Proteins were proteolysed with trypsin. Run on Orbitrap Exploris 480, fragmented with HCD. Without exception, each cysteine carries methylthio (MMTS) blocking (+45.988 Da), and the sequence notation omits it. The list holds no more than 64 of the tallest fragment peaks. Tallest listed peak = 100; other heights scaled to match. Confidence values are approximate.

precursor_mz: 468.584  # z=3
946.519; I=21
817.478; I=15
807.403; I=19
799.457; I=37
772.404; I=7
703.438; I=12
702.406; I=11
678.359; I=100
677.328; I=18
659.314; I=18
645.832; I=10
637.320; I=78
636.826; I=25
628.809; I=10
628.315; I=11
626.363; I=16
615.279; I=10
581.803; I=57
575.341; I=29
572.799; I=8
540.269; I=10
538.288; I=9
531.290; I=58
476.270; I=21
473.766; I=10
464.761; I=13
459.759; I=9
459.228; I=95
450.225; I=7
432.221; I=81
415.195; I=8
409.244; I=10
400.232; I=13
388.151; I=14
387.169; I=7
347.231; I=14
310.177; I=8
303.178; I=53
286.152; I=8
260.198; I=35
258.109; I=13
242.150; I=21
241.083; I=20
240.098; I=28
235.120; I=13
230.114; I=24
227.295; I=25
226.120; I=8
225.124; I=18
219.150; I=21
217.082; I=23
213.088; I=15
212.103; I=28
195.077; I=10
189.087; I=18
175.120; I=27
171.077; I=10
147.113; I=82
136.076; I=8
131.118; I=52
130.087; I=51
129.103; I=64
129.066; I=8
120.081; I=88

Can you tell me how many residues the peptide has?
The peptide is 12 residues long.

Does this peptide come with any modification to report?
No reportable modification.

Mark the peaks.
| m/z | ion |
|---|---|
| 147.113 | y1 +K |
| 260.198 | y2 +I |
| 347.231 | y3 +S |
| 476.270 | y4 +E |
| 575.341 | y5 +V |
| 703.438 | y6 +K |
| 817.478 | y7 +N |
| 409.244 | y7++ |
| 946.519 | y8 +E |
| 473.766 | y8++ |
| 538.288 | y9++ +E |
| 581.803 | y10++ +S |
| 645.832 | y11++ +Q |
| 242.150 | b2 +LQ |
| 129.103 | y1-H2O |
| 130.087 | y1-NH3 |
| 464.761 | y8-H2O++ |
| 572.799 | y10-H2O++ |
| 636.826 | y11-H2O++ |
| 637.320 | y11-NH3++ |
| 225.124 | b2-NH3 |

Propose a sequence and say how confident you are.
LQSEENKVESIK (0.99)